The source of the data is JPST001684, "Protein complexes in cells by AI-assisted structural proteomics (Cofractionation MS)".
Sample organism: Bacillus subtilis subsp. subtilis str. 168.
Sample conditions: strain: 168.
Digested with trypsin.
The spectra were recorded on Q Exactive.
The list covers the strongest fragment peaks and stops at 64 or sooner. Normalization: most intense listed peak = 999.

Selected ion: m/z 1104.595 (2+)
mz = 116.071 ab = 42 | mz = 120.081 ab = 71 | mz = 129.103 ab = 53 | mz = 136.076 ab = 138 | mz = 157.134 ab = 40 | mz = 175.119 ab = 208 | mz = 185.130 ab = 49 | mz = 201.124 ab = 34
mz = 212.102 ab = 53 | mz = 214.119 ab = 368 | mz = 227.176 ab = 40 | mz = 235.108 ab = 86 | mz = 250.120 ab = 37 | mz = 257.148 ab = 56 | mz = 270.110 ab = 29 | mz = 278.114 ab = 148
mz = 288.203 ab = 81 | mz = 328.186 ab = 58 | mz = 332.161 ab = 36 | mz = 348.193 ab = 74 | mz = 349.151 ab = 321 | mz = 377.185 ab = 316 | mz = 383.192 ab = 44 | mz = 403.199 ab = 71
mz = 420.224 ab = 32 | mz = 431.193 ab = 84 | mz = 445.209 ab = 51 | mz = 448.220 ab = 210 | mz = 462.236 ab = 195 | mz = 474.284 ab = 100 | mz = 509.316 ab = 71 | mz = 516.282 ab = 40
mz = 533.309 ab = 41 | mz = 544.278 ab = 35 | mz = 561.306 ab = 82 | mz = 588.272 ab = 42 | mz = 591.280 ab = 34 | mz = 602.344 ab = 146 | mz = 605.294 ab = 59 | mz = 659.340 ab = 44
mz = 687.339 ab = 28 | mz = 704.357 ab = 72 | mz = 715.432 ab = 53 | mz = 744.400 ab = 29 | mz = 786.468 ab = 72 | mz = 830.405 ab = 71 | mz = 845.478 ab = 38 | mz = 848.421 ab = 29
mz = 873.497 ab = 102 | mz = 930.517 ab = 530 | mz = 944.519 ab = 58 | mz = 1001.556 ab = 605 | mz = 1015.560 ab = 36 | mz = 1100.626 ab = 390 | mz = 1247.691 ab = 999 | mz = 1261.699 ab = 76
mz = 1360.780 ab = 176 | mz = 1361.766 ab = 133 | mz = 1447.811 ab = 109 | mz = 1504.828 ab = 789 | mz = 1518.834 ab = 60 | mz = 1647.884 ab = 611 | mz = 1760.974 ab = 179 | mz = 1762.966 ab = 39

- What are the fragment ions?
  * 175.119 = y1 +R
* 288.203 = y2 +L
* 474.284 = y3 +W
* 602.344 = y4 +Q
* 715.432 = y5 +I
* 786.468 = y6 +A
* 873.497 = y7 +S
* 930.517 = y8 +G
* 1001.556 = y9 +A
* 1100.626 = y10 +V
* 1247.691 = y11 +F
* 1360.780 = y12 +I
* 1447.811 = y13 +S
* 1504.828 = y14 +G
* 1647.884 = y15 +E(me)
* 1760.974 = y16 +L
* 214.119 = b2 +VN
* 377.185 = b3 +Y
* 448.220 = b4 +A
* 561.306 = b5 +L
* 704.357 = b6 +E(me)
* 848.421 = b8 +GS
* 744.400 = y14-NH3^2+
* 431.193 = b4-NH3
* 544.278 = b5-NH3
* 687.339 = b6-NH3
* 830.405 = b8-H2O
* 420.224 = a4
* 533.309 = a5
* 157.134 = internal AL-CO
* 185.130 = internal AL
* 201.124 = internal SI
* 235.108 = internal YA
* 250.120 = internal NY-CO
* 257.148 = internal LE(me)
* 278.114 = internal NY
* 328.186 = internal ALE(me)
* 348.193 = internal YAL
* 349.151 = internal NYA
* 462.236 = internal NYAL
* 120.081 = imm. F
* 136.076 = imm. Y

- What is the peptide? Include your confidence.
  VNYALE(me)GSIFVAGSAIQWLR (0.90)